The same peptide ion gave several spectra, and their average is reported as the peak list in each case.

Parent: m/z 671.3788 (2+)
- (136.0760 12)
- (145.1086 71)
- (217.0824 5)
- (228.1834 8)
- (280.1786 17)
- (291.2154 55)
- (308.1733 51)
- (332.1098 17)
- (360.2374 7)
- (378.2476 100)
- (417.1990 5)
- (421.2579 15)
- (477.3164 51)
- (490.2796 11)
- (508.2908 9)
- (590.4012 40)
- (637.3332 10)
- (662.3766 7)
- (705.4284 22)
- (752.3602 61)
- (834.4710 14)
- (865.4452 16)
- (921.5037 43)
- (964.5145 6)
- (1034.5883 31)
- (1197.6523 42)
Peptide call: (itraq4)-YLSEDIVSK(itraq4) (99%)
Modified residues: an iTRAQ 4-plex tag on the N-terminus and an iTRAQ 4-plex tag on K9; Formula: C55[13C]6H100N12[15N]2O19; Backbone bonds with an ion: 8 of 8
Peak labels: immonium Y 136.0760; whole tag 145.1086; internal SE 217.0824; a1 280.1786; y1 291.2154; b1 308.1733; internal SED 332.1098; y2-18 360.2374; y2 378.2476; b2 421.2579; y3 477.3164; b3-18 490.2796; b3 508.2908; y4 590.4012; b4 637.3332; p-18^2 662.3766; y5 705.4284; b5 752.3602; y6 834.4710; b6 865.4452; y7 921.5037; b7 964.5145; y8 1034.5883

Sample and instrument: The sample was obtained from Plasmodium falciparum. The technique used to fragment the peptides was HCD.